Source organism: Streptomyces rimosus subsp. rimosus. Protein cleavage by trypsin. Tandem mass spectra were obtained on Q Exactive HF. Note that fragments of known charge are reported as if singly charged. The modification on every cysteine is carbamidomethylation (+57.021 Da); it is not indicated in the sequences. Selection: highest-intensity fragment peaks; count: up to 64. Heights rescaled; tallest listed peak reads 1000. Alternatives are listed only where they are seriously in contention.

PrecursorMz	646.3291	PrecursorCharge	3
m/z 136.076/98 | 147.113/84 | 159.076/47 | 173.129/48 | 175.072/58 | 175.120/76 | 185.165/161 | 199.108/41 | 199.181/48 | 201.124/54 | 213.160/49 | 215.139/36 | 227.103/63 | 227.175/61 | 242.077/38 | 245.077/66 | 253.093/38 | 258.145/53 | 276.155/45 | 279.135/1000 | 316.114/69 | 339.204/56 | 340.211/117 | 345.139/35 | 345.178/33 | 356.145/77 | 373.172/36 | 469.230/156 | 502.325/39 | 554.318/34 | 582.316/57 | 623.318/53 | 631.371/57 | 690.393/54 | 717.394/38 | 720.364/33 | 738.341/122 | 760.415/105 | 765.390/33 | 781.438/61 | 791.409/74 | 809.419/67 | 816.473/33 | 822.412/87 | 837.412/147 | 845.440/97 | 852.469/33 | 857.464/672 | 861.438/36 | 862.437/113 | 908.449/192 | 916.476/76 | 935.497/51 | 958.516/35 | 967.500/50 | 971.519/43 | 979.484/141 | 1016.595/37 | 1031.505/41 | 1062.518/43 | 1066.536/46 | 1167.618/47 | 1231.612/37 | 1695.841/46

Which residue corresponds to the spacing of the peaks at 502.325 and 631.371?
Observed 129.046, residue mass 129.043, matched to glutamate (E).

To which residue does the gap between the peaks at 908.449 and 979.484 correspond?
The gap amounts to 71.035; the matching residue is alanine (A) at residue mass 71.037.

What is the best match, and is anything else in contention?
DSGLIHDVAATPEELIEK
Probability: 90%

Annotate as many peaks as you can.
857.464 (y7), 908.449 (b9), 469.230 (int(PEEL)), 837.412 (b8), 979.484 (b10), 738.341 (b7), 760.415 (y6), 822.412 (b16-H2O++), 147.113 (y1), 356.145 (int(PEE)), 809.419 (a8), 175.072 (a2), 582.316 (int(PEELI)), 631.371 (y5), 258.145 (y2-H2O), 623.318 (b6), 276.155 (y2), 1062.518 (b11-H2O), 502.325 (y4), 242.077 (b3-H2O), 373.172 (b4), 958.516 (y8), 345.178 (a4)

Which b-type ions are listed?
b4, b6, b7, b8, b9 and b10.

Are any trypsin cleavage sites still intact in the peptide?
Missed cleavages: none.